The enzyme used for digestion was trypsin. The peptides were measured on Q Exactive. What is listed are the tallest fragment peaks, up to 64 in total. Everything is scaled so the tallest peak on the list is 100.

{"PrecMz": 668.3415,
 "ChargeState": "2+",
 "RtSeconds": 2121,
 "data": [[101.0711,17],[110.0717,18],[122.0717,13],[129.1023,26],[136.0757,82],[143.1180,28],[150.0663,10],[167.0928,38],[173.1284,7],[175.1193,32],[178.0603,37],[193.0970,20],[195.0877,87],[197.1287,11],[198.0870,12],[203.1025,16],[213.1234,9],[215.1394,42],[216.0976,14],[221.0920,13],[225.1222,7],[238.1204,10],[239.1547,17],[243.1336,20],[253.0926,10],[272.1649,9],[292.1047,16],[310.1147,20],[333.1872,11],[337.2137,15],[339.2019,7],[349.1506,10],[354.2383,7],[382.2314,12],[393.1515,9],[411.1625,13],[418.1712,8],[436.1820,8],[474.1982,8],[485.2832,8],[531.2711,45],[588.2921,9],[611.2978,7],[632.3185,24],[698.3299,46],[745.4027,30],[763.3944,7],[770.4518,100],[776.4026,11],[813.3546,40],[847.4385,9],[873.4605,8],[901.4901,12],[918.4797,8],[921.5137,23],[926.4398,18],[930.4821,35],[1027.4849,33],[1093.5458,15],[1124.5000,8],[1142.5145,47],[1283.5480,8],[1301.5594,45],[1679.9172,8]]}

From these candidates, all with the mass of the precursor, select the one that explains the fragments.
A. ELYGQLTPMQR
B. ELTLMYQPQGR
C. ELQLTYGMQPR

A, ELYGQLTPMQR. Count of matched b and y ions: 8 for A, 3 for B and 5 for C.

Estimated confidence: very high, 99%
Peak annotations: 175.12 is y1+ | 531.27 is y4+ | 632.32 is y5+ | 745.40 is y6+ | 873.46 is y7+ | 930.48 is y8+ | 1093.55 is y9+ | 243.13 is b2+ | 225.12 is b2-H2O+ | 215.14 is a2+ | 349.15 is int(YGQ) | 101.07 is immonium Q | 136.08 is immonium Y